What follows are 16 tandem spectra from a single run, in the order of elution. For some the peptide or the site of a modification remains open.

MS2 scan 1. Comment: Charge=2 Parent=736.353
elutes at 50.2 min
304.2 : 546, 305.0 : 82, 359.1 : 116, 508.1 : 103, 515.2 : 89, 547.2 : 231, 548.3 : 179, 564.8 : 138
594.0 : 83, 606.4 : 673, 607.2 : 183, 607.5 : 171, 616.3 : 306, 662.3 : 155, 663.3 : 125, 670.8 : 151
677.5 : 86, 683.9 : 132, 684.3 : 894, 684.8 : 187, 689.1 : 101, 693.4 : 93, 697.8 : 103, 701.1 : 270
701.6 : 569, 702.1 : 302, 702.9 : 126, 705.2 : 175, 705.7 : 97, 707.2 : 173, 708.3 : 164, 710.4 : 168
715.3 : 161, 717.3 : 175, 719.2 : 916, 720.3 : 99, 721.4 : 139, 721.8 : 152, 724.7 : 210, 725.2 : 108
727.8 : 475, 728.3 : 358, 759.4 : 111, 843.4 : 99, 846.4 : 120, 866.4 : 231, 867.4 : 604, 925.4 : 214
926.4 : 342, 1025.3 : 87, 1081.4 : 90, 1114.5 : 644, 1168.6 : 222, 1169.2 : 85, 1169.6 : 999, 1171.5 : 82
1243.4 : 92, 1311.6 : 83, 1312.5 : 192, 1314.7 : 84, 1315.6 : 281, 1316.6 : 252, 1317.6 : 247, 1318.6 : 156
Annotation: 304.2 y2 +ER, 547.2 y4 +QD, 662.3 y5 +D, 866.4 y7 +GF, 606.4 b3 +[+304.2071]-SVD, 925.4 b6 +GFD, 1168.6 b8 +QD, 727.8 p-H2O^2, 728.3 p-NH3^2, 607.2 b3 M+1
Best candidate: [+304.2071]-SVDGFDQDER
Reliability: strong
Close rivals: none
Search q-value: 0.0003

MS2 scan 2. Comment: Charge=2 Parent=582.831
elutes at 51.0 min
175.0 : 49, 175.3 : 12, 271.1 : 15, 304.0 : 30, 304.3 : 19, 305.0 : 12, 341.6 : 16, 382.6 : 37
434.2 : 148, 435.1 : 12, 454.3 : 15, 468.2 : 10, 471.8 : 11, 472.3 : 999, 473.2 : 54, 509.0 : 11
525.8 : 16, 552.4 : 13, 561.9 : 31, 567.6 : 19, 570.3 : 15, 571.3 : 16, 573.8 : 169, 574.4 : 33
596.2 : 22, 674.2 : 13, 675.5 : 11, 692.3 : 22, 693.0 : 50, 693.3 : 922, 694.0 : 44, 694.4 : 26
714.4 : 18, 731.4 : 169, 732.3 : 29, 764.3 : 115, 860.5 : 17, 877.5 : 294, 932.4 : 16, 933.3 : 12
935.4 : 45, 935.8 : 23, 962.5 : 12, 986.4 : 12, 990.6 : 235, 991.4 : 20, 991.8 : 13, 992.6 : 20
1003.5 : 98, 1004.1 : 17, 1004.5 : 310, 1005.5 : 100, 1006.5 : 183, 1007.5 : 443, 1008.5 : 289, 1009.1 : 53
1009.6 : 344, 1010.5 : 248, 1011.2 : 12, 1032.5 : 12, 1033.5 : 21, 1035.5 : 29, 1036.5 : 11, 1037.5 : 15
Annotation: 175.0 y1 +R, 472.3 y4 +ALL, 731.4 y7 +GSD, 434.2 b1 +[+304.2071]-E, 693.3 b4 +GSD, 764.3 b5 +A, 877.5 b6 +L, 990.6 b7 +L, 573.8 p-H2O^2, 435.1 b1 M+1, 732.3 y7 M+1, 991.4 b7 M+1
Best candidate: [+304.2071]-EGSDALLR
Reliability: very strong
Close rivals: none
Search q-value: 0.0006

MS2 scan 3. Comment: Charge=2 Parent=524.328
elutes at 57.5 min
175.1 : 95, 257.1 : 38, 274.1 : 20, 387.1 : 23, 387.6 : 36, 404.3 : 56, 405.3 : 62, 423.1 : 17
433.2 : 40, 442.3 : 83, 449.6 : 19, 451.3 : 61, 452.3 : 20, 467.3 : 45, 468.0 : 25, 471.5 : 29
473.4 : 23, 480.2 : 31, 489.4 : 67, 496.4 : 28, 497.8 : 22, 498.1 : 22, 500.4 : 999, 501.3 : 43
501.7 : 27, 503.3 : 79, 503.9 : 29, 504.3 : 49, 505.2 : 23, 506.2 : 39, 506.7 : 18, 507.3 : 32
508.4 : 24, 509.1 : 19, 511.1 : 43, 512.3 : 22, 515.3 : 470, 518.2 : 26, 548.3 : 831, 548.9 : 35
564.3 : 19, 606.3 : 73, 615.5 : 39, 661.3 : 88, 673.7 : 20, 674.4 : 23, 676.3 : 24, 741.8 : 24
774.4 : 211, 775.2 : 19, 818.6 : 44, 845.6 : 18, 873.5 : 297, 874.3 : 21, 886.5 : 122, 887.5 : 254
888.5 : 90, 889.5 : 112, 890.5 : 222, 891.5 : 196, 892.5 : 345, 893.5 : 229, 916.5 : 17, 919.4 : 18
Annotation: 175.1 y1 +R, 274.1 y2 +V, 387.1 y3 +I, 500.4 y4 +L, 433.2 b2 +[+304.2071]-GA, 548.3 b3 +D, 661.3 b4 +L, 774.4 b5 +I, 873.5 b6 +V, 257.1 y2-NH3, 405.3 a2, 515.3 p-H2O^2, 501.3 y4 M+1, 874.3 b6 M+1
Best candidate: [+304.2071]-GADLIVR
Reliability: weak
Close rivals: [+304.2071]-GADLVIR - very weak
Two adjacent residues could be the other way round.

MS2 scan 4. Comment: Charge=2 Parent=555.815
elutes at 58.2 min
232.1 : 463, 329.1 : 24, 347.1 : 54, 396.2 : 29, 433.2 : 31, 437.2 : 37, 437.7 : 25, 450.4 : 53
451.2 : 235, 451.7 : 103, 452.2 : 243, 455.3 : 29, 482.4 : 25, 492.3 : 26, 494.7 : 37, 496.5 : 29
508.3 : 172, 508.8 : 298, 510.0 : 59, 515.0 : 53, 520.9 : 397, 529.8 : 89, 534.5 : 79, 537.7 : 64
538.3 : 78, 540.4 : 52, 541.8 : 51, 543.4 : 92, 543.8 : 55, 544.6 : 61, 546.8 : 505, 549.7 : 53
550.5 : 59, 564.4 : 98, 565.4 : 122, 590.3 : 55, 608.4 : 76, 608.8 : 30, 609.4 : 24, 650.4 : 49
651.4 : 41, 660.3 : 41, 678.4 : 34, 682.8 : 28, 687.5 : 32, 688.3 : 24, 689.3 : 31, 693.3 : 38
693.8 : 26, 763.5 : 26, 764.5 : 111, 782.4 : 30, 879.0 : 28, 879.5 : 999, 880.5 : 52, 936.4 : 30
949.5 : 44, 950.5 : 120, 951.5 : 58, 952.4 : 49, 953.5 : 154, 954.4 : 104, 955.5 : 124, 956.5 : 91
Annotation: 232.1 y2 +GR, 347.1 y3 +D, 565.4 y5 +FA, 678.4 y6 +L, 433.2 b2 +[+304.2071]-GA, 693.3 b4 +LF, 764.5 b5 +A, 879.5 b6 +D, 936.4 b7 +G, 329.1 y3-H2O, 660.3 y6-H2O, 546.8 p-H2O^2, 880.5 b6 M+1
Best candidate: [+304.2071]-GALFADGR
Reliability: very strong
Close rivals: none
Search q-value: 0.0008

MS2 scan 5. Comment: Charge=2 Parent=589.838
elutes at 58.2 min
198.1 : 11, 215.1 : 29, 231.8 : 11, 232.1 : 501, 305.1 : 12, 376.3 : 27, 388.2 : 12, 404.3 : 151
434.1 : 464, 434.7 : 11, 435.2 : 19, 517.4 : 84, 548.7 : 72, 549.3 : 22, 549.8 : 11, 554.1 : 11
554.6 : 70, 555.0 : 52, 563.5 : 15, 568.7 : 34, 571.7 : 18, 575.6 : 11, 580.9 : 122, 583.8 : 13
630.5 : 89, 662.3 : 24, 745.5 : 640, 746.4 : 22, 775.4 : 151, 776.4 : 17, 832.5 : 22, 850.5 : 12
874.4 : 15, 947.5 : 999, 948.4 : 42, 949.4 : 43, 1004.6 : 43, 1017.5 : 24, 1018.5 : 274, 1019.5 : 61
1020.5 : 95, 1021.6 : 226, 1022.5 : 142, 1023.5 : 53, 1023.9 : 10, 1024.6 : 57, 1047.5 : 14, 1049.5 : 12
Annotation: 232.1 y2 +GR, 434.1 y4 +SD, 549.3 y5 +D, 662.3 y6 +I, 775.4 y7 +L, 404.3 b1 +[+304.2071]-V, 517.4 b2 +L, 630.5 b3 +I, 745.5 b4 +D, 832.5 b5 +S, 947.5 b6 +D, 1004.6 b7 +G, 215.1 y2-NH3, 376.3 a1, 580.9 p-H2O^2, 746.4 b4 M+1, 776.4 y7 M+1, 948.4 b6 M+1
Best candidate: [+304.2071]-VLIDSDGR
Reliability: very strong
Close rivals: none
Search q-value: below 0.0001

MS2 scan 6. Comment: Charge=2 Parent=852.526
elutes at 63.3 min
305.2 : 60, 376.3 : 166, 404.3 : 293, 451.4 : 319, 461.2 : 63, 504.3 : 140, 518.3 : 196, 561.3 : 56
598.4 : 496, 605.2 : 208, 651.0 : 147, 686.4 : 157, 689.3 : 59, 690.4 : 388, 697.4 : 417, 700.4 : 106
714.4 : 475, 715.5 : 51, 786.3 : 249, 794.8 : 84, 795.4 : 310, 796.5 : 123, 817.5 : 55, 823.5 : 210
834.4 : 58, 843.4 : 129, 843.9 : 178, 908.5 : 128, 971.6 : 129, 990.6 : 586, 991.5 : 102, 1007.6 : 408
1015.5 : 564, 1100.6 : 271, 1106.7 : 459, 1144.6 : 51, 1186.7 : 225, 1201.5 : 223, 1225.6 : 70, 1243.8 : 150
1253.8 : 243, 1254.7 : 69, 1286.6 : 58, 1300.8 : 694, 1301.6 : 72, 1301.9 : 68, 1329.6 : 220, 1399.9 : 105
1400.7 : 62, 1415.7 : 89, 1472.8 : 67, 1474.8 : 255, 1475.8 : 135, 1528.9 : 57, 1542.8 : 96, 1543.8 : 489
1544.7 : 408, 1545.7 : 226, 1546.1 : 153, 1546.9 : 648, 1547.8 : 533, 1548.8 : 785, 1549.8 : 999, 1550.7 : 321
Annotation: 451.4 y1 +K[+304.2071], 598.4 y2 +F, 697.4 y3 +V, 796.5 y4 +V, 990.6 y6 +HG, 1186.7 y8 +PV, 1243.8 y9 +G, 1300.8 y10 +G, 651.0 y10^2, 404.3 b1 +[+304.2071]-V, 461.2 b2 +G, 518.3 b3 +G, 714.4 b5 +PV, 908.5 b7 +HG, 1007.6 b8 +V, 504.3 b8^2, 1106.7 b9 +V, 1253.8 b10 +F, 834.4 b6-NH3, 376.3 a1, 686.4 a5, 823.5 a6, 843.4 p-H2O^2, 715.5 b5 M+1, 991.5 y6 M+1, 1254.7 b10 M+1, 1301.6 y10 M+1
Best candidate: [+304.2071]-VGGPVHGVVFK[+304.2071]
Reliability: very strong
Close rivals: none
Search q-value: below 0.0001

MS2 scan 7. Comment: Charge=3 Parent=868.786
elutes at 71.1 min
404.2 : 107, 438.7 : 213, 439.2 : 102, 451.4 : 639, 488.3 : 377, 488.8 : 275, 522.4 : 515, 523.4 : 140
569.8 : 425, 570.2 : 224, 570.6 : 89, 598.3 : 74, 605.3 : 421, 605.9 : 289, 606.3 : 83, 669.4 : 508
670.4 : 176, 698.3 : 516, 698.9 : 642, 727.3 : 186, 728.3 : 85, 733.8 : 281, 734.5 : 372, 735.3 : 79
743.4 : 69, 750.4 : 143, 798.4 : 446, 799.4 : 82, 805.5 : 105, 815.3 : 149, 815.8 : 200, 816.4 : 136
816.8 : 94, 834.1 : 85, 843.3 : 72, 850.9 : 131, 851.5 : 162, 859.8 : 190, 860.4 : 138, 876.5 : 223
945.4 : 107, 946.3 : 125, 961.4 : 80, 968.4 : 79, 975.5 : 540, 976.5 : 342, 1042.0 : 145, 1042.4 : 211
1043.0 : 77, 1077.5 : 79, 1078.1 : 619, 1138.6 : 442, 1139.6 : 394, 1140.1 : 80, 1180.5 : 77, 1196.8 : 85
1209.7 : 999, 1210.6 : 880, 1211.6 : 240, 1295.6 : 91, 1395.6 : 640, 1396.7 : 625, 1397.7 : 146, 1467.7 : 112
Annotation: 451.4 y1 +K[+304.2071], 522.4 y2 +A, 669.4 y3 +F, 798.4 y4 +E, 1395.6 y10, 698.3 y10^2, 733.8 y11^2 +A, 815.8 y12^2 +Y, 404.2 b1 +[+304.2071]-V, 805.5 b6, 876.5 b7 +A, 438.7 b7^2, 975.5 b8 +V, 488.3 b8^2, 1138.6 b9 +Y, 1209.7 b10 +A, 605.3 b10^2, 968.4 b17^2, 1042.4 b18^2 +F, 1077.5 b19^2 +A, 851.5 y5-H2O, 523.4 y2 M+1, 670.4 y3 M+1, 799.4 y4 M+1, 976.5 b8 M+1, 1139.6 b9 M+1, 1210.6 b10 M+1, 1396.7 y10 M+1
Best candidate: [+304.2071]-VSAGDAAVYAPANDEAEFAK[+304.2071]
Reliability: very strong
Close rivals: none
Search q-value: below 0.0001

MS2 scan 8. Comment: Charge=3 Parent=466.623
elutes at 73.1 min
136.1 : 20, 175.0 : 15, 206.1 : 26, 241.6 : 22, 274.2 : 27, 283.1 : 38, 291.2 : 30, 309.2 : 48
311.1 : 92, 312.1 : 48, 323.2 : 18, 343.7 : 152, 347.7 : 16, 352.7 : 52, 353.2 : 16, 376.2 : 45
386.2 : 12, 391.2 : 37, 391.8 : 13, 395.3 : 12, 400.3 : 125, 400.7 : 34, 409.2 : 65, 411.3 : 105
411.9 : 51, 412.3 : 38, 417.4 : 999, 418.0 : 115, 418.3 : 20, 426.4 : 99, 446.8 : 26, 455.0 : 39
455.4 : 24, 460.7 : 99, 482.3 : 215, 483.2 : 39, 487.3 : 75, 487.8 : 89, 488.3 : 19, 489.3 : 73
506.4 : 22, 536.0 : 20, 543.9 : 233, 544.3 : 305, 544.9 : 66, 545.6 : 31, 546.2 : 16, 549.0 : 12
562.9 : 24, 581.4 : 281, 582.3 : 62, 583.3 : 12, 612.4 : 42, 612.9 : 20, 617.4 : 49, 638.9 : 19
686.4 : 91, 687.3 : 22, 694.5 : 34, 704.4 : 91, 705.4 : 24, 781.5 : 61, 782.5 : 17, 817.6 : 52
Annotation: 274.2 y2 +VR, 411.3 y3 +H, 206.1 y3^2, 482.3 y4 +A, 241.6 y4^2, 581.4 y5 +V, 291.2 y5^2, 694.5 y6 +L, 781.5 y7 +S, 391.2 y7^2, 455.4 y8^2 +Q, 376.2 b1 +[+304.2071]-A, 489.3 b2 +L, 617.4 b3 +Q, 704.4 b4 +S, 817.6 b5 +L, 562.9 b8^2 +VAH, 612.4 b9^2 +V, 686.4 b4-H2O, 400.3 b5-H2O^2, 460.7 p-H2O^3, 483.2 y4 M+1, 582.3 y5 M+1, 687.3 b4-H2O M+1, 705.4 b4 M+1, 782.5 y7 M+1
Best candidate: [+304.2071]-ALQSLVAHVR
Reliability: very strong
Close rivals: none
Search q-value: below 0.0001

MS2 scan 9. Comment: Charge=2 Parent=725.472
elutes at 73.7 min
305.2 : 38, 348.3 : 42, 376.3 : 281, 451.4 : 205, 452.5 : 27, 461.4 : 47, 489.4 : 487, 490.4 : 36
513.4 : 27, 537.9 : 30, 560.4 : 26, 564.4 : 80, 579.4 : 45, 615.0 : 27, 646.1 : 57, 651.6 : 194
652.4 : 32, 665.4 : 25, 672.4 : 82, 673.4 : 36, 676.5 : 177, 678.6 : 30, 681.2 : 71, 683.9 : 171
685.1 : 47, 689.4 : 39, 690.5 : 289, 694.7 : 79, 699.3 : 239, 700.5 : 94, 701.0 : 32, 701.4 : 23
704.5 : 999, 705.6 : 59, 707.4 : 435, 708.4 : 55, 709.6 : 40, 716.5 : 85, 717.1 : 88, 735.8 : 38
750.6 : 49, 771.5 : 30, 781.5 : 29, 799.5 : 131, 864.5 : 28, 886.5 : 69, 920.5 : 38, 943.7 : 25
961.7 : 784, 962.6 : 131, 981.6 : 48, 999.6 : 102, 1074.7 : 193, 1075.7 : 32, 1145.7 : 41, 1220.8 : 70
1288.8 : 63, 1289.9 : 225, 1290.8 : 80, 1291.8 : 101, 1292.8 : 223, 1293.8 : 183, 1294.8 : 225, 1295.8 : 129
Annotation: 451.4 y1 +K[+304.2071], 564.4 y2 +L, 651.6 y3 +S, 750.6 y4 +V, 961.7 y6 +PN, 1074.7 y7 +L, 537.9 y7^2, 376.3 b1 +[+304.2071]-A, 489.4 b2 +L, 799.5 b5 +PNV, 886.5 b6 +S, 999.6 b7 +L, 943.7 y6-H2O, 781.5 b5-H2O, 981.6 b7-H2O, 348.3 a1, 461.4 a2, 716.5 p-H2O^2, 452.5 y1 M+1, 490.4 b2 M+1, 652.4 y3 M+1, 962.6 y6 M+1, 1075.7 y7 M+1
Best candidate: [+304.2071]-ALPNVSLK[+304.2071]
Reliability: strong
Close rivals: none
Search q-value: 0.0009

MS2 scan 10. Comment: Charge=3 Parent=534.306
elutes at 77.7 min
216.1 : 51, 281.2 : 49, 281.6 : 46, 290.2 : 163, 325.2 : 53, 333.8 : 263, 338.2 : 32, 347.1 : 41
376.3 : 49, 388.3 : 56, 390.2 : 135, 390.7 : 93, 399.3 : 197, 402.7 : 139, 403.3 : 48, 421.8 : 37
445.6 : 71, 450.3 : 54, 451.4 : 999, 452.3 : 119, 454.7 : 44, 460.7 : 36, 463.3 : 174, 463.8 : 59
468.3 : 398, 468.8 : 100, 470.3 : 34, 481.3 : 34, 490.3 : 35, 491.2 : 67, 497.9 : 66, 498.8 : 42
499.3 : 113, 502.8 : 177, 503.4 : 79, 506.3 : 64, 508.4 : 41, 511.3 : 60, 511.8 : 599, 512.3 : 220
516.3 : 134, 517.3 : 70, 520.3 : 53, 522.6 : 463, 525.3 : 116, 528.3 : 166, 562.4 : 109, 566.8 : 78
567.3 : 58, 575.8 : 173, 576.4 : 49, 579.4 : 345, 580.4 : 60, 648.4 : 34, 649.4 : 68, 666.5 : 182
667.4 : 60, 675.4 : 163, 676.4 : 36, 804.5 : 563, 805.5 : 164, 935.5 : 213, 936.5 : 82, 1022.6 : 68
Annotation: 451.4 y1 +K[+304.2071], 579.4 y2 +Q, 290.2 y2^2, 666.5 y3 +S, 333.8 y3^2, 399.3 y4^2 +M, 463.8 y5^2 +E, 520.3 y6^2 +L, 491.2 b1 +[+304.2071]-W, 562.4 b2 +A, 675.4 b3 +L, 804.5 b4 +E, 402.7 b4^2, 935.5 b5 +M, 468.3 b5^2, 1022.6 b6 +S, 511.8 b6^2, 575.8 b7^2 +Q, 648.4 y3-H2O, 649.4 y3-NH3, 390.2 y4-H2O^2, 502.8 b6-H2O^2, 566.8 b7-H2O^2, 463.3 a1, 528.3 p-H2O^3, 452.3 y1 M+1, 580.4 y2 M+1, 667.4 y3 M+1, 676.4 b3 M+1, 805.5 b4 M+1, 936.5 b5 M+1
Best candidate: [+304.2071]-WALEMSQK[+304.2071]
Reliability: very strong
Close rivals: none
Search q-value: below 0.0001

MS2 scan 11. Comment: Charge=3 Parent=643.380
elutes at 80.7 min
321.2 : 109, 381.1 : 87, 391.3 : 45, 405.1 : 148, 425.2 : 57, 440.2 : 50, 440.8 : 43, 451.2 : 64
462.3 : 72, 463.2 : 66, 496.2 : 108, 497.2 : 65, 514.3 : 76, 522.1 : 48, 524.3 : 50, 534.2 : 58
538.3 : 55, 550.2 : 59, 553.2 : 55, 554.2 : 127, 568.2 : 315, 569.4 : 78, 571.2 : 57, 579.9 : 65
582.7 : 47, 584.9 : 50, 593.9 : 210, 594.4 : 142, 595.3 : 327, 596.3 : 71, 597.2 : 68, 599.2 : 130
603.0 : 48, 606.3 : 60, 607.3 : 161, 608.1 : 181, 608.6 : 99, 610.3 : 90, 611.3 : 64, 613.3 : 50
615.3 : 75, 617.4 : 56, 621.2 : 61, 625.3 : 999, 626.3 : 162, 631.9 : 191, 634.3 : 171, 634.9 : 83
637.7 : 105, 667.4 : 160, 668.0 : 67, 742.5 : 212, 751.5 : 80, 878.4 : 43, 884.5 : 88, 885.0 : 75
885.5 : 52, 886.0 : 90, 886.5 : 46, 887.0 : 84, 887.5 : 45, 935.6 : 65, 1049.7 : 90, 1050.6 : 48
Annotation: 451.2 y1 +K[+304.2071], 538.3 y2 +S, 595.3 y3 +G, 742.5 y4 +F, 751.5 b4, 935.6 b6 +IA, 1049.7 b7 +N, 593.9 b8^2 +H, 667.4 b9^2 +F, 634.3 b3-H2O, 637.7 p-H2O^3, 596.3 y3 M+1, 1050.6 b7 M+1
Best candidate: [+304.2071]-TVFVIANHFGSK[+304.2071]
Reliability: very strong
Close rivals: none
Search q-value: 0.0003

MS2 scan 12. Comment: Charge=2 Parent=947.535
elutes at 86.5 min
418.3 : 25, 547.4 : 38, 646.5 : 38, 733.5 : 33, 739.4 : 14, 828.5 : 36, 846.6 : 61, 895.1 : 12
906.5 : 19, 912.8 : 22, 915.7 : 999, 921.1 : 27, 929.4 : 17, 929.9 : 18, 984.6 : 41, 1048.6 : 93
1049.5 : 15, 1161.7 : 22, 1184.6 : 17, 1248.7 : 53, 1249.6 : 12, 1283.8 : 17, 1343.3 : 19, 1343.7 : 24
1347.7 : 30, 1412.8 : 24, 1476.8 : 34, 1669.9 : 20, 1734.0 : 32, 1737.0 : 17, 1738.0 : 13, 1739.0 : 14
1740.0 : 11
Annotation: 1048.6 y10, 1161.7 y11 +L, 1248.7 y12 +S, 1347.7 y13 +V, 1476.8 y14 +E, 418.3 b1 +[+304.2071]-L, 547.4 b2 +E, 646.5 b3 +V, 733.5 b4 +S, 846.6 b5 +L, 828.5 b5-H2O, 915.7 a6, 1049.5 y10 M+1, 1249.6 y12 M+1
Best candidate: [+304.2071]-LEVSLPSSLGM[+15.9949]TIAR
Reliability: weak
Close rivals: [+304.2071]-LEVSLPSSLGM[+15.9949]TLAR - weak
The I/L forms fit the peaks equally well.

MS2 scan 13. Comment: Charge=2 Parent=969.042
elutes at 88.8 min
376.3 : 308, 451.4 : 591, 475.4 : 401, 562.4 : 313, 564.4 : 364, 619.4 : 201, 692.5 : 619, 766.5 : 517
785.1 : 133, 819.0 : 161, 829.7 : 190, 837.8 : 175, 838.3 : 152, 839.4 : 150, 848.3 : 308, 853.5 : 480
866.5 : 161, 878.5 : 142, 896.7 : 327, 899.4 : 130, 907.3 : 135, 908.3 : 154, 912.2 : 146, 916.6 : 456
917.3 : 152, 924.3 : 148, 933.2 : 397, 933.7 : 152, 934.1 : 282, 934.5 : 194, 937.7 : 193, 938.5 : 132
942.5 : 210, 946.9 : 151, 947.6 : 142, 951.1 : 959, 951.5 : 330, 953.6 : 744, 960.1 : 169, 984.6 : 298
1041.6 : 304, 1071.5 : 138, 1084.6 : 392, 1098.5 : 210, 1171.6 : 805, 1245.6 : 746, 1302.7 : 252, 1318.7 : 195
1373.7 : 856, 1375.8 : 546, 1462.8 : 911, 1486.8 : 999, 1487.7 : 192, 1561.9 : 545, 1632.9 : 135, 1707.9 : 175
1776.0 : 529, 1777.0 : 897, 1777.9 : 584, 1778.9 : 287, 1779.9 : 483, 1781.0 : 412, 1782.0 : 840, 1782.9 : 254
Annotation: 451.4 y1 +K[+304.2071], 564.4 y2 +L, 692.5 y4 +GA, 896.7 y6 +GF, 953.6 y7 +G, 1084.6 y8 +M, 1171.6 y9 +S, 1318.7 y10 +F, 1375.8 y11 +G, 1462.8 y12 +S, 1561.9 y13 +V, 376.3 b1 +[+304.2071]-A, 475.4 b2 +V, 562.4 b3 +S, 619.4 b4 +G, 766.5 b5 +F, 853.5 b6 +S, 984.6 b7 +M, 1041.6 b8 +G, 1098.5 b9 +G, 1245.6 b10 +F, 1302.7 b11 +G, 1373.7 b12 +A, 1486.8 b13 +L, 878.5 y6-H2O, 960.1 p-H2O^2, 1487.7 b13 M+1
Best candidate: [+304.2071]-AVSGFSMGGFGALK[+304.2071]
Reliability: very strong
Close rivals: none
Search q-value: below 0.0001

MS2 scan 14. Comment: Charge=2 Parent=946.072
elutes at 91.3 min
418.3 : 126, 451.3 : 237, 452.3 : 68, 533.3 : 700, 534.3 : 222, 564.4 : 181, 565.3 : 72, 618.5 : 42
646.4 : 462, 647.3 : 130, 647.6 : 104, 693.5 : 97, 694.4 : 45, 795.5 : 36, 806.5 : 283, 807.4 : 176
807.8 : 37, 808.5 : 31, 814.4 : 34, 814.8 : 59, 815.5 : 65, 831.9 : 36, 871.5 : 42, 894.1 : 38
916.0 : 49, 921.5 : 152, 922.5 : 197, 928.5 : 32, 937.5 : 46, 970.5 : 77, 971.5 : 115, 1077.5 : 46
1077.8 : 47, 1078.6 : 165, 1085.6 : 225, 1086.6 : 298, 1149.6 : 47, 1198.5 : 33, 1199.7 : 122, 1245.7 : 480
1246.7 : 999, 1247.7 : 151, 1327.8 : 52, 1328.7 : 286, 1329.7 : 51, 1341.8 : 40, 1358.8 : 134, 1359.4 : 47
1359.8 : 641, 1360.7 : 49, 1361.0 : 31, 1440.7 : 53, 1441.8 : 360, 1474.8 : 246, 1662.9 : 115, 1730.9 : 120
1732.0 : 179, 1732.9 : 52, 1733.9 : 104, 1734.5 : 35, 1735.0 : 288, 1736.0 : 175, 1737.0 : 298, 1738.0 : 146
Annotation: 451.3 y1 +K[+304.2071], 564.4 y2 +I, 693.5 y3 +E, 806.5 y4 +I, 921.5 y5 +D, 1077.8 y7 +GV, 1245.7 y9 +PA, 1358.8 y10 +L, 418.3 b1 +[+304.2071]-L, 533.3 b2 +D, 646.4 b3 +L, 814.4 b5 +PA, 871.5 b6 +G, 970.5 b7 +V, 1085.6 b8 +D, 1327.8 b10 +IE, 1440.7 b11 +I, 1341.8 y10-NH3, 618.5 a3, 452.3 y1 M+1, 534.3 b2 M+1, 565.3 y2 M+1, 647.3 b3 M+1, 694.4 y3 M+1, 807.4 y4 M+1
Best candidate: [+304.2071]-LDLPAGVDIEIK[+304.2071]
Reliability: very strong
Close rivals: none
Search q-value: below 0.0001

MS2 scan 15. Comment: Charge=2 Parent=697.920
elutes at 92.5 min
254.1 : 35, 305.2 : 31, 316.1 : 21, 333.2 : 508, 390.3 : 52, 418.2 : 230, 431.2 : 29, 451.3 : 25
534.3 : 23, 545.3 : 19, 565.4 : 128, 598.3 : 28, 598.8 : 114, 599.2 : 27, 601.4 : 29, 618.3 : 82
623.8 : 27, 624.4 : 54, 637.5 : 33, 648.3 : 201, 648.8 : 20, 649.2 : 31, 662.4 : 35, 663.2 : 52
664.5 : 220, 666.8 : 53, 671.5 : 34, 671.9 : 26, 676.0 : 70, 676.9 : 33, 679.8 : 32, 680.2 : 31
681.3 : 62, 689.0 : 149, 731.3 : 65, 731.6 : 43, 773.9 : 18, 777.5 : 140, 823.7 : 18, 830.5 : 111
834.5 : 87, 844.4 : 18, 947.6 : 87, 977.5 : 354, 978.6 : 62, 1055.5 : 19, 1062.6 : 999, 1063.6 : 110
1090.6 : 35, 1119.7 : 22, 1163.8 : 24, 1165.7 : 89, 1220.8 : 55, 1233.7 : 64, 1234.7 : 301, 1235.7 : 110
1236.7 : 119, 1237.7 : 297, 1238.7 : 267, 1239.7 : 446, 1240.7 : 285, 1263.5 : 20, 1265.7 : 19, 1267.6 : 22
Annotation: 333.2 y3 +GTR, 618.3 y6 +GLD, 731.3 y7 +L, 830.5 y8 +V, 977.5 y9 +F, 418.2 b1 +[+304.2071]-L, 565.4 b2 +F, 664.5 b3 +V, 777.5 b4 +L, 834.5 b5 +G, 947.6 b6 +L, 1062.6 b7 +D, 1119.7 b8 +G, 1220.8 b9 +T, 316.1 y3-NH3, 431.2 y4-NH3, 601.4 y6-NH3, 390.3 a1, 689.0 p-H2O^2, 978.6 y9 M+1, 1063.6 b7 M+1
Best candidate: [+304.2071]-LFVLGLDGTR
Reliability: very strong
Close rivals: none
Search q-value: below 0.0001

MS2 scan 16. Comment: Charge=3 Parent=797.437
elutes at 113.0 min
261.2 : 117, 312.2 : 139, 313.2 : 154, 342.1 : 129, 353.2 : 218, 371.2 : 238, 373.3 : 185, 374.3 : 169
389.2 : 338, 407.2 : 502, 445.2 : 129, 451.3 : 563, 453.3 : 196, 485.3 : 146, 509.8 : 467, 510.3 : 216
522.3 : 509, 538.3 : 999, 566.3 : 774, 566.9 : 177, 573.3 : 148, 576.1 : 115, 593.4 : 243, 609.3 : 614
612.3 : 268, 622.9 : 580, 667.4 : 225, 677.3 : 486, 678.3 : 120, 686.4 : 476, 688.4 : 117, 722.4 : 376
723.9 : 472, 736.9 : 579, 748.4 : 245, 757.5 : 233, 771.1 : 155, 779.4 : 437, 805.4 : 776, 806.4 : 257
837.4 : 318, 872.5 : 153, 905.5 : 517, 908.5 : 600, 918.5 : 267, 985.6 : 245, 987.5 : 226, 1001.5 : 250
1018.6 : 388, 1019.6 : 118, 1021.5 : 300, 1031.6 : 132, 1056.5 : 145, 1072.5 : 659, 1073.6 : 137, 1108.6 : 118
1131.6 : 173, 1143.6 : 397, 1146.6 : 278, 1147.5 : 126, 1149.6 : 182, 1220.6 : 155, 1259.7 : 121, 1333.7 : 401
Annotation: 312.2 y2 +HR, 748.4 y6, 805.4 y7 +G, 918.5 y8 +L, 1031.6 y9 +L, 1146.6 y10 +D, 1259.7 y11 +L, 905.5 b6, 1018.6 b7 +L, 1131.6 b8 +L, 622.9 b9^2 +L, 736.9 b11^2 +DL, 908.5 b15^2, 1108.6 b18^2 +TYH, 677.3 y5 or b4, 806.4 y7 M+1, 1019.6 b7 M+1, 1147.5 y10 M+1
Best candidate: [+304.2071]-ADADIDLLLDLLGATTYHR
Reliability: very strong
Close rivals: none
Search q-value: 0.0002

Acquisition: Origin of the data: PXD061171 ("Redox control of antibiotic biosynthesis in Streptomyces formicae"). The sample analysed here came from Streptomyces formicae. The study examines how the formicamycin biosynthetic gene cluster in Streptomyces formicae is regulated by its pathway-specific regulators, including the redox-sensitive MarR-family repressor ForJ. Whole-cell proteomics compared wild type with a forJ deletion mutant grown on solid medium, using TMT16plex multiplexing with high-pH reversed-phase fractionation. Sample details: material: whole-cell biomass; medium: SFM agar; time: 5 days growth. The proteins underwent trypsin digestion. Measured on Orbitrap Eclipse (CID). Fragment masses are of low resolution, good to about 0.5 m/z.